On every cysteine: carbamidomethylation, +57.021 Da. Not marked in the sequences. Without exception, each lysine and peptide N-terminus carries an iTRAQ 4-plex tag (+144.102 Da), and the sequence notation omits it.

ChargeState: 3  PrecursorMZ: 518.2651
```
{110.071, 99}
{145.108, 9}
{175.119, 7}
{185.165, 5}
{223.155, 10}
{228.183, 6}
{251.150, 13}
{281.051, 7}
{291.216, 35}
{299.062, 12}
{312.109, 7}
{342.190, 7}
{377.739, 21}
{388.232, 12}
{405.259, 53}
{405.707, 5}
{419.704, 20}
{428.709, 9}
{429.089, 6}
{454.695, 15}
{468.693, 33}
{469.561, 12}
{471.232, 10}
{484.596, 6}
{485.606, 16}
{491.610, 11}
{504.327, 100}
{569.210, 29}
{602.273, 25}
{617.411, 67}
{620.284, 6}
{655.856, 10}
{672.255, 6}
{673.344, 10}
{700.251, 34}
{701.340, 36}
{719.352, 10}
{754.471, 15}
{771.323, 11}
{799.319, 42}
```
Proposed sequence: S[Phospho]QEMVHLVNK (prob. 0.99)
Modified residues: phosphorylation on S1 | Cleavages seen: 8 of 9 | Measured neutral mass: 1551.773 Da | Residues whose order the peaks leave open: Q2-E3
Fragment annotation:
```
{110.071, 99} H immonium
{145.108, 9} whole tag
{175.119, 7} ?
{185.165, 5} ?
{223.155, 10} HL-CO internal
{228.183, 6} ?
{251.150, 13} HL internal
{281.051, 7} ?
{291.216, 35} y1
{299.062, 12} ?
{312.109, 7} b1
{342.190, 7} b2-H3PO4
{377.739, 21} y5^2+
{388.232, 12} y2-NH3
{405.259, 53} y2
{405.707, 5} ?
{419.704, 20} b6-H3PO4^2+
{428.709, 9} ?
{429.089, 6} ?
{454.695, 15} ?
{468.693, 33} b6^2+
{469.561, 12} ?
{471.232, 10} b3-H3PO4
{484.596, 6} ?
{485.606, 16} parent-H3PO4^3+
{491.610, 11} ?
{504.327, 100} y3
{569.210, 29} b3
{602.273, 25} b4-H3PO4
{617.411, 67} y4
{620.284, 6} ?
{655.856, 10} ?
{672.255, 6} a4
{673.344, 10} ?
{700.251, 34} b4
{701.340, 36} b5-H3PO4
{719.352, 10} ?
{754.471, 15} y5
{771.323, 11} a5
{799.319, 42} b5
```

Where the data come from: Species sampled: Homo sapiens. Quantitative phosphoproteomics comparing a metastatic clone of the colorectal cancer cell line HCT116 with its non-metastatic parent clone. Experimental condition: strain: HCT116; material: cells; extract: IMAC phosphopeptide enrichment; itraq mix: metastatic clone (116, 117) and non-metastatic parent clone (114, 115). Peptides were generated by digestion with trypsin. MS/MS acquired on LTQ Orbitrap Velos.